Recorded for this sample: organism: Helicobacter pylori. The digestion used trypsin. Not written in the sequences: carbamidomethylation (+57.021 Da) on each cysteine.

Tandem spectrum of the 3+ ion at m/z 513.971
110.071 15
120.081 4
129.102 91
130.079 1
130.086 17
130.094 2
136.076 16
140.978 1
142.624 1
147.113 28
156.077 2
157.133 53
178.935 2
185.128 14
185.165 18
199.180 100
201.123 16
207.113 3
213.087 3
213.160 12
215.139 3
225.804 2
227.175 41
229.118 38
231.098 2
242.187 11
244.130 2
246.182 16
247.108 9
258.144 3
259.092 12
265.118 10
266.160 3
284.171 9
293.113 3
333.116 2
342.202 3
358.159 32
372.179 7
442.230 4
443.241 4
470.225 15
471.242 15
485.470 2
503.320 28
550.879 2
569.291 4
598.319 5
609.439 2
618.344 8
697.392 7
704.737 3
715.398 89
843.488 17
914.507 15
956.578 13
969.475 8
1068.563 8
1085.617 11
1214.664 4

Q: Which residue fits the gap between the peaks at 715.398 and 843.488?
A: The two peaks differ by 128.090; this matches lysine (K), residue mass 128.095.

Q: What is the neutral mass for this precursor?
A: 1538.891 Da, from (m/z − 1.00728) × 3.

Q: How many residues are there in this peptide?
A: Peptide length = 14 residues.

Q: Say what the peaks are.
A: 147.113 [y_1 +K], 246.182 [y_2 +V], 503.320 [y_5 +TGV], 618.344 [y_6 +D], 715.398 [y_7 +P], 843.488 [y_8 +K], 956.578 [y_9 +L], 1085.617 [y_10 +E], 1214.664 [y_11 +E], 227.175 [b_2 +IL], 697.392 [b_13++], 129.102 [y_1-H2O], 130.086 [y_1-NH3], 199.180 [a_2], 185.165 [internal LV-CO], 201.123 [internal VE-CO], 213.087 [internal PD], 213.160 [internal LV], 229.118 [internal VE], 231.098 [internal EE-CO], 242.187 [internal LK], 258.144 [internal TGV], 259.092 [internal EE], 342.202 [internal LVE], 358.159 [internal VEE], 442.230 [internal KPDT], 470.225 [internal PDTGV], 471.242 [internal LVEE], 569.291 [internal PDTGVV]

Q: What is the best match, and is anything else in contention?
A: ILVEELKPDTGVVK
Confidence: 99%

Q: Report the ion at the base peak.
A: It is a_2 at m/z 199.180: the first 2 residues (IL), charge 1+, minus CO.